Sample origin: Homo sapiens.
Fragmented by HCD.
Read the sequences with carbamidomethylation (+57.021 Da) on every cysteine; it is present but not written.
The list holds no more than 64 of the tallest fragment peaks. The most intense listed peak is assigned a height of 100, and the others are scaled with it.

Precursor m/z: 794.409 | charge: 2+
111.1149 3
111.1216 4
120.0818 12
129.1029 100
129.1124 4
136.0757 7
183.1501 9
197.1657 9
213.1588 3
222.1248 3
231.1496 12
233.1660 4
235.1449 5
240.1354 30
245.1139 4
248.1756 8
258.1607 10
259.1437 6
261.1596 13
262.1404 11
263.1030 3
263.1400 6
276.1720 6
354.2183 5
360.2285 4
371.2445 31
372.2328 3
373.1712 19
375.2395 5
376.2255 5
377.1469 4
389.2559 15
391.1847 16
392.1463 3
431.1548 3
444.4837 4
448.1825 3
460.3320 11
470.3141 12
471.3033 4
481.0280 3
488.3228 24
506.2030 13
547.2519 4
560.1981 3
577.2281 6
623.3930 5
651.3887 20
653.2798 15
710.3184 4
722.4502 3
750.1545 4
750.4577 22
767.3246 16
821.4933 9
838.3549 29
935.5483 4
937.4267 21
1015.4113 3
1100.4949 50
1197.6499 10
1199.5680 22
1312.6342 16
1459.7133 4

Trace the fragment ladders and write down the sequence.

The 2+ precursor ion, m/z 794.409, has neutral mass 1586.803 Da.

y-ion ladder, read starting at the C-terminus, from H2O plus a proton (19.018):
y2 262.1404: +243.1226 = perhaps D + K, or R + S (order unknown)
y3 391.1847: +129.0443 = E
y5 653.2798: +262.0951 = perhaps D + F, or M + M (order unknown)
y6 767.3246: +114.0448 = N
y7 838.3549: +71.0303 = A
y8 937.4267: +99.0718 = V
y9 1100.4949: +163.0682 = Y
y10 1199.5680: +99.0731 = V
y11 1312.6342: +113.0662 = L/I
y12 1459.7133: +147.0791 = F
From the end of the y ladder to the whole peptide (MH+): 128.10 = K

The b series is read from the N-terminus and starts from a proton (1.007):
b2 276.1720: +275.1647 = perhaps F + K (order unknown)
b3 389.2559: +113.0839 = L/I
b4 488.3228: +99.0669 = V
b5 651.3887: +163.0659 = Y
b6 750.4577: +99.0690 = V
b7 821.4933: +71.0356 = A
b8 935.5483: +114.0550 = N

So far the sequence reads KFLVYVAN{262.0951}E{243.1226}, with masses in place of the unread parts. Leu and Ile weigh the same, so both are written L.

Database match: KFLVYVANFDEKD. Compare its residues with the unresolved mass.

262.0951 Da is FD, whose residues add up to 262.095.
243.1226 Da is KD, whose residues add up to 243.122.
Total: 1586.798 Da calculated, 1586.803 Da from the precursor.

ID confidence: 99%
Peak annotations:
mz,ion
120.0818,immonium F
136.0757,immonium Y
213.1588,int. LV
233.1660,int. FL-CO
235.1449,int. VY-CO
245.1139,y2-NH3
248.1756,a2
258.1607,b2-H2O
259.1437,b2-NH3
261.1596,int. FL
262.1404,y2
263.1030,int. FD
263.1400,int. VY
276.1720,b2
360.2285,int. FLV
371.2445,b3-H2O
372.2328,b3-NH3
373.1712,y3-H2O
376.2255,int. LVY
377.1469,int. NFD
389.2559,b3
391.1847,y3
392.1463,int. FDE
448.1825,int. ANFD
460.3320,a4
470.3141,b4-H2O
471.3033,b4-NH3
488.3228,b4
623.3930,a5
651.3887,b5
653.2798,y5
750.4577,b6
767.3246,y6
821.4933,b7
838.3549,y7
935.5483,b8
937.4267,y8
1100.4949,y9
1199.5680,y10
1312.6342,y11
1459.7133,y12